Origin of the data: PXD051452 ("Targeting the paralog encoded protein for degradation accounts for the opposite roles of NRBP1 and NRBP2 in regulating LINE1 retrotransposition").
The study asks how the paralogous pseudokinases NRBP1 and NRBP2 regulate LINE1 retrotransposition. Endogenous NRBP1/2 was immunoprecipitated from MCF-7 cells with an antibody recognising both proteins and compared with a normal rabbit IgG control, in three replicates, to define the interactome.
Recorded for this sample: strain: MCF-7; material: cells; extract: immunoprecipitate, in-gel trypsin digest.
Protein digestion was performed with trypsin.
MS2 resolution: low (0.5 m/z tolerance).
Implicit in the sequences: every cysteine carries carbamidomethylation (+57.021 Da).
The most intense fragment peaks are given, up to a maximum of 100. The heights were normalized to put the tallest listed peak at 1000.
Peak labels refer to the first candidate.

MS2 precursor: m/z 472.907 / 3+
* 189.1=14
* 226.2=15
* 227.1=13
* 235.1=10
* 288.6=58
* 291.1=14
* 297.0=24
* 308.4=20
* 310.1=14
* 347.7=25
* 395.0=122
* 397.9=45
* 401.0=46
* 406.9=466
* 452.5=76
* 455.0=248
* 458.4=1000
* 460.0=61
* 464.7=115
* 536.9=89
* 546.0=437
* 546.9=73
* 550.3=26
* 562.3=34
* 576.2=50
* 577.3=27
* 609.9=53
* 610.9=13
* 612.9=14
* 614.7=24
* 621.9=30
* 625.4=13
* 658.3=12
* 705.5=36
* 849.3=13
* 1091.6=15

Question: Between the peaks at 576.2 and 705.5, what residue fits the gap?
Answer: A gap of 129.3 fits glutamate (E), residue mass 129.0.

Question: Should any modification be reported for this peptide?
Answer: Modifications to report: none.

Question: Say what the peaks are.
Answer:
406.9: y12^3+
546.0: y11^2+
464.7: b10^2+
536.9: y11-18^2+
288.6: y5^2+
609.9: y12^2+
576.2: y5
705.5: y6
621.9: b13^2+
550.3: b6-18
347.7: b8-18^2+
849.3: y8
625.4: b7

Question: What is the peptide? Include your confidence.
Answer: TPKPGSGSESGKER [0.99]

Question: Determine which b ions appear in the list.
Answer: b7, b10 and b13.